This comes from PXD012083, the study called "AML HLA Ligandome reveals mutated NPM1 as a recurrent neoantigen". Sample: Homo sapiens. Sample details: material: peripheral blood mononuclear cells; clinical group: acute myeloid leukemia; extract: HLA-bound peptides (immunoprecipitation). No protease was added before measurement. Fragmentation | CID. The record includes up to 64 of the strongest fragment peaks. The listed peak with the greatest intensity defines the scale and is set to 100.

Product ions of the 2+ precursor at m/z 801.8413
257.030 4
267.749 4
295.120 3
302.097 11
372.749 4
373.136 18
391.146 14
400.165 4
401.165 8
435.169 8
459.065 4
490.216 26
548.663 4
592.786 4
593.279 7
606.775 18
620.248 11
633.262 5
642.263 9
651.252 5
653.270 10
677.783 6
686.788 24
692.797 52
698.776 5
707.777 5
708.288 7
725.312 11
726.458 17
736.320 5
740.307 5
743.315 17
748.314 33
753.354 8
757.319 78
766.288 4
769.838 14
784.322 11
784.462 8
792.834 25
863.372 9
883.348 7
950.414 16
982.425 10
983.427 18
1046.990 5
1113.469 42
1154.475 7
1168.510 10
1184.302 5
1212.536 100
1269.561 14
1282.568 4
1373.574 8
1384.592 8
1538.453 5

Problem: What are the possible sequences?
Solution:
#1 MVGM[Oxidation]GQKDSYVGDEA (99%)

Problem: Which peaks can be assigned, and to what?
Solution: 1212.536 = b11, 757.319 = b14(2+), 692.797 = b13(2+), 1113.469 = b10, 748.314 = b14-18(2+), 490.216 = y5, 792.834 = precursor-18(2+), 686.788 = y13(2+), 373.136 = y4-18, 983.427 = y9, 606.775 = b11(2+), 950.414 = b9, 1269.561 = b12, 391.146 = y4, 769.838 = precursor-64(2+), 620.248 = b6, 302.097 = GDE internal, 653.270 = y6, 1168.510 = y11, 863.372 = b8, 401.165 = VGDE internal, 1384.592 = b13, 435.169 = b4, 677.783 = y13-18(2+), 740.307 = y7, 736.320 = y14(2+)

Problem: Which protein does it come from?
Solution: Actin, cytoplasmic 2 (ACTG1, P63261), residues 44 to 58 (not unique: other genes encoding it, 5).

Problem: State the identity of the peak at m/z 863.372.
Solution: The ion observed at m/z 863.372 is b8. It represents the first 8 residues (MVGMGQKD), charge 1+.

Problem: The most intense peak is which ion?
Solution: m/z 1212.536 = b11; the first 11 residues (MVGMGQKDSYV), charge 1+.

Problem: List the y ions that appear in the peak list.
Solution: y4, y5, y6, y7, y9, y11, y13 and y14.